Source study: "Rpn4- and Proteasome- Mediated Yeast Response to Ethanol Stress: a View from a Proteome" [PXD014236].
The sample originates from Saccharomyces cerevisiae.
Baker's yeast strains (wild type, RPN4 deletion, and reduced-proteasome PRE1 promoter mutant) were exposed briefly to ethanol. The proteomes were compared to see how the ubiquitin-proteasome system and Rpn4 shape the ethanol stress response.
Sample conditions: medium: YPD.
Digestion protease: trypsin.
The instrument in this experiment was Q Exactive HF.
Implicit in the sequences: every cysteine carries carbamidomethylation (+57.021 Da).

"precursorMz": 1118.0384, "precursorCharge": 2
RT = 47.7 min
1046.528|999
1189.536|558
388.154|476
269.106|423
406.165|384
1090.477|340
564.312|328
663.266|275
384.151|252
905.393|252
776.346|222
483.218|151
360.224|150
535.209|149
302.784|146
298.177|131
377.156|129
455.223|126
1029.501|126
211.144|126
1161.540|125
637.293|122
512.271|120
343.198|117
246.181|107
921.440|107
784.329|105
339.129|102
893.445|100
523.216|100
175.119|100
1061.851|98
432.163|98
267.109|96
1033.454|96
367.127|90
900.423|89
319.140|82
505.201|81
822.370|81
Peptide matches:
1. MHHEQLEQGVPGDNVGFNVK: 99%
Chemical formula: C96H147N29O31S | Calculated mass: 2234.0539 Da | Explained intensity: 74% | Cleavages seen: 12 of 19 | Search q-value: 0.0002 | From protein: Elongation factor 1-alpha (TEF1, P02994) | Protein positions: 292-311 | Taxon: Saccharomyces cerevisiae | Neutral mass: 2234.062 Da | Specificity: one end was not made by the enzyme | Stretches of unproven order: M1-H2, P11-V15, G16-F17, V19-K20
What each peak is:
y2: 246.181
y3: 360.224
y5: 564.312
y10: 1046.528
b2: 269.106
b3: 406.165
b4: 535.209
b5: 663.266
b6: 776.346
b7: 905.393
b8: 1033.454
b9: 1090.477
b10: 1189.536
y3-NH3: 343.198
y10-NH3: 1029.501
b3-H2O: 388.154
a10: 1161.540
internal HE: 267.109
internal GFN: 319.140
internal PGDN: 384.151
internal PGDNV: 483.218